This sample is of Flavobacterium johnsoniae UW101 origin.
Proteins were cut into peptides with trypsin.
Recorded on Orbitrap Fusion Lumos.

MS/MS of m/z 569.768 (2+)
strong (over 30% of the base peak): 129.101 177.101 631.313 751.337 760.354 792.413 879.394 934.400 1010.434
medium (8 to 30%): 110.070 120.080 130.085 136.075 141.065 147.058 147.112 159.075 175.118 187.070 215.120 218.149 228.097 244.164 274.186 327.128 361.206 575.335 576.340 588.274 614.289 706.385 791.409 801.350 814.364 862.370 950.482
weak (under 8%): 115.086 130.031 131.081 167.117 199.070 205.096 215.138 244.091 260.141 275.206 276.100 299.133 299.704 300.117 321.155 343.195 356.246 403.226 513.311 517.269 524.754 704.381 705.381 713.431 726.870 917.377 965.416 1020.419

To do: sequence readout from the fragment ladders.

For the precursor at m/z 569.768 in charge state 2+, the neutral mass is 1137.521 Da.

y ladder as read from the C-terminus, with water plus a proton (19.018) as the base:
y1 175.118: +156.100 = R
y? 588.274: +413.156 = a gap (residues unknown)
y? 751.337: +163.063 = Y
y? 879.394: +128.057 = Q
y? 1010.434: +131.040 = M
Interval from the last y ion to the full peptide (MH+): 128.09 = K

b series, reading in from the N-terminus, initial value a proton (1.007):
b2 260.141: +259.134 = possibly K + M (order not shown)
b? 801.350: +541.209 = a gap (residues unknown)
Last b -> MH+ - H2O (whole peptide): 319.17 = possibly R + Y (order not shown)

Between the cleavages of b 801.350 and y 588.274, by the precursor mass: 250.09 = possibly S + Y (order not shown)
Between the cleavages of b 801.350 and y 175.118, by the precursor mass: 163.07 = Y

Putting the steps together: KMQY[250.09 Da]YR. This is not a full sequence.

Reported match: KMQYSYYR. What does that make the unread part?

250.09 Da is SY, whose residues add up to 250.095.
Total: 1137.528 Da calculated, 1137.521 Da from the precursor.

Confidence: 0.99
Fragment ions:
136.075,immonium Y
175.118,y1
260.141,b2
321.155,y2-NH3
588.274,y4
751.337,y5
801.350,b6
862.370,y6-NH3
879.394,y6
1010.434,y7